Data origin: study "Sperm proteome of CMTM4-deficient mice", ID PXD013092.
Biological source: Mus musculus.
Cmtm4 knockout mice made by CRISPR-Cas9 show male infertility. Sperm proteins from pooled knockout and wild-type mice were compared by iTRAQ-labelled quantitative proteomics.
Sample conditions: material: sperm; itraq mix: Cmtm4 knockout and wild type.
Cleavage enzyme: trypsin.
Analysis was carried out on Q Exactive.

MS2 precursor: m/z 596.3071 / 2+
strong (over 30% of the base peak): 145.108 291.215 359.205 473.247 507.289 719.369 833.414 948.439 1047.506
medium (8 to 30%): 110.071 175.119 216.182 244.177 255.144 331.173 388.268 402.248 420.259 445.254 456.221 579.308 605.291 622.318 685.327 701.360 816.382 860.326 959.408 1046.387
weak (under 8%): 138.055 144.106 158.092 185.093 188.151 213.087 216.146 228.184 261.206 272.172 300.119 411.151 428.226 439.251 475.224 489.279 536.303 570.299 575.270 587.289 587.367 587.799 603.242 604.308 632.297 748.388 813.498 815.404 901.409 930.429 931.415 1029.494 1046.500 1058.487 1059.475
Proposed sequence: (+144.10)-VDNPDSEK(+144.10)
How sure: confident
Modifications: an iTRAQ 4-plex tag on the N-terminus and an iTRAQ 4-plex tag on K8
Molecular formula: C44[13C]6H82N12[15N]2O19
Precursor mass error: -2.2 ppm
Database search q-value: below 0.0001
Source protein: Nuclear pore complex protein Nup54 (Nup54, Q8BTS4)
Location: 317-324
Measured neutral mass: 1190.600 Da
Ion assignments: y3 = 507.289 | y5 = 719.369 | y1 = 291.215 | cleaved tag = 145.108 | b2 = 359.205 | y7 = 948.439 | y6 = 833.414 | b3 = 473.247 | y2 = 420.259 | a1 = 216.182 | b5 = 685.327 | a3 = 445.254 | b3-NH3 = 456.221 | y6-NH3 = 816.382 | y4 = 622.318 | b1 = 244.177 | y5-H2O = 701.360 | y2-H2O = 402.248 | y4-NH3 = 605.291 | b4 = 570.299 | y3-H2O = 489.279 | precursor-NH3 2+ = 587.799 | y6-H2O = 815.404 | y7-H2O = 930.429 | int(PD) = 213.087 | int(PD-CO) = 185.093 | y4-H2O = 604.308 | b7 = 901.409 | y7-NH3 = 931.415 | int(PDS) = 300.119